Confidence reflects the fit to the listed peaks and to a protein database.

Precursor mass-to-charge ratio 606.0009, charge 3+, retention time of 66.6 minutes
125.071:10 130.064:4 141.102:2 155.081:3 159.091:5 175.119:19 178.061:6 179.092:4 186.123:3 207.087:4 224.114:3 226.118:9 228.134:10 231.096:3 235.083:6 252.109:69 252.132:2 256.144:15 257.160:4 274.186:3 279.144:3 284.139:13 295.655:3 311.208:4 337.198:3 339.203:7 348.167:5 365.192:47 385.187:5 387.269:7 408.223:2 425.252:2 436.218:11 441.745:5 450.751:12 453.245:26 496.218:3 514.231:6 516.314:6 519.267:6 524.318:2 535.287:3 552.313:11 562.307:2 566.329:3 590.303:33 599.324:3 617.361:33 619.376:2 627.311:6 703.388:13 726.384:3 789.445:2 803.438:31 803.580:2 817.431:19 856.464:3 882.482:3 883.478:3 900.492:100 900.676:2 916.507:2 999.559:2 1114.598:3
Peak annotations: 175.119: y1; 274.186: y2; 387.269: y3; 516.314: y4; 617.361: y5; 803.438: y6; 900.492: y7; 450.751: y7++; 999.559: y8; 252.109: b2; 365.192: b3; 519.267: b5; 590.303: b6; 295.655: b6++; 703.388: b7; 817.431: b8; 916.507: b9; 257.160: y2-NH3; 882.482: y7-H2O; 441.745: y7-H2O++; 224.114: a2; 337.198: a3; 562.307: a6; 155.081: int(PG); 226.118: int(PGA); 228.134: int(LN); 231.096: int(TE); 256.144: int(PW-CO); 284.139: int(PW); 339.203: int(IPGA); 385.187: int(PWT); 453.245: int(PGALN); 514.231: int(PWTE); 552.313: int(PGALNV); 627.311: int(PWTEL); 726.384: int(PWTELV); 159.091: immonium W; 883.478: y7-H2O 13C
Peptide candidates:
1) [+57.0215]-GHIPGALNVPWTELVR [moderate]
Observed mass: 1814.981 Da

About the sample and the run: The biological source of the sample is Escherichia coli. The protease used was trypsin. The fragmentation method was HCD, and the measurements were made on Q Exactive.